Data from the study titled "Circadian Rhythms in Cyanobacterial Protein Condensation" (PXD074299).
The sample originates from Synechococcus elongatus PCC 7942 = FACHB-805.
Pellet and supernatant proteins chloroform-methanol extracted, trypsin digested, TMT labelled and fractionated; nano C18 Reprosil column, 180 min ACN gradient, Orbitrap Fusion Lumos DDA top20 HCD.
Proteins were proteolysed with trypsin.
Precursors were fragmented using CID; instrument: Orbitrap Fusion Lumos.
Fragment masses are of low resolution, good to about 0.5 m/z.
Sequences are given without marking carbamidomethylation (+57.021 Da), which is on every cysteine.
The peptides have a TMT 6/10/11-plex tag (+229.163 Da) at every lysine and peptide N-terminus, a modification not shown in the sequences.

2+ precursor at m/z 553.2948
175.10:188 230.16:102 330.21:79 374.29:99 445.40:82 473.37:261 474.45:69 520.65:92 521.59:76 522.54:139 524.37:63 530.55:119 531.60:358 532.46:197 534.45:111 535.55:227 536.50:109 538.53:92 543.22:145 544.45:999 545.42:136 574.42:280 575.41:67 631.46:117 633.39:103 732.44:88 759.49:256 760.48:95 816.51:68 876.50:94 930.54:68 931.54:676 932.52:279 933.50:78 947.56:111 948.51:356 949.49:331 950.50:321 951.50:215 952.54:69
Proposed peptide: GSVTGQGDR
Estimated probability: 99%
Modified residues: only the fixed ones; Calculated mass: 1104.5726 Da; Share of listed intensity explained: 51%; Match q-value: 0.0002; Protein: MoxR protein-like (Synpcc7942_1879, Q31M10); Protein positions: 290-298; Measured neutral mass: 1104.575 Da
Peak assignments:
175.10: y1 +R
633.39: y6
732.44: y7 +V
374.29: b2 +GS
473.37: b3 +V
574.42: b4 +T
631.46: b5 +G
759.49: b6 +Q
816.51: b7 +G
931.54: b8 +D
330.21: y3-NH3
445.40: a3
544.45: parent-H2O(2+)
474.45: b3+i
575.41: b4+i
760.48: b6+i
932.52: b8+i